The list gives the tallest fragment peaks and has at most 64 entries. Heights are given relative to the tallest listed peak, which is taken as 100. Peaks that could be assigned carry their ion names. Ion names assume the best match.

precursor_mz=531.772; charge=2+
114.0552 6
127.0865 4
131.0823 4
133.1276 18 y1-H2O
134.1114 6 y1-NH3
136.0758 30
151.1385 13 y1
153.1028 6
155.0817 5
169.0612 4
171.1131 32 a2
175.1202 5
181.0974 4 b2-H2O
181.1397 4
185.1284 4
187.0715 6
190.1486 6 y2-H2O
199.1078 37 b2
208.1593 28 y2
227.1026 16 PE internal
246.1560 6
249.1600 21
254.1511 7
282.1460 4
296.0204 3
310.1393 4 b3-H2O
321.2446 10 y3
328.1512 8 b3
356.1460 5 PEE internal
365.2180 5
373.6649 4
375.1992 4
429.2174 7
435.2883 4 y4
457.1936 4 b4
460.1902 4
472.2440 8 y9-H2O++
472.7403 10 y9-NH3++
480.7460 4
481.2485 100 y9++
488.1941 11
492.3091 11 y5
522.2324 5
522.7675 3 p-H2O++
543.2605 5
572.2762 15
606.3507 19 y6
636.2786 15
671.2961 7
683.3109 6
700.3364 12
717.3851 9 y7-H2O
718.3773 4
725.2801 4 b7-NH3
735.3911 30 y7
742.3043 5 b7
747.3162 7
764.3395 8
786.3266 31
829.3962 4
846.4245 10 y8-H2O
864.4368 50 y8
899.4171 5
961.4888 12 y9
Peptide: TPEENGNLGK(+4.03)
Probability correct: 0.99
Other candidates: none in contention
Modifications: a SILAC label on K10 | Elemental formula: C43H67[2H]4N13O18 | Theoretical neutral mass: 1061.5291 Da | Backbone bonds with an ion: 9 of 9 | Protein: Zinc finger MYM-type protein 3 (ZMYM3, Q14202) | Residues: 795-804 | Organism: Homo sapiens | Observed mass: 1061.529 Da

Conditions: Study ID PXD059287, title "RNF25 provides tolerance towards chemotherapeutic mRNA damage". The sample analysed here came from Homo sapiens. Experimental condition: strain: HAP1; material: cells; dose: 5 µM; time: 4 hours; extract: diGly (ubiquitin remnant) peptide enrichment. The digesting enzyme was trypsin. Setup: Q Exactive Plus, HCD.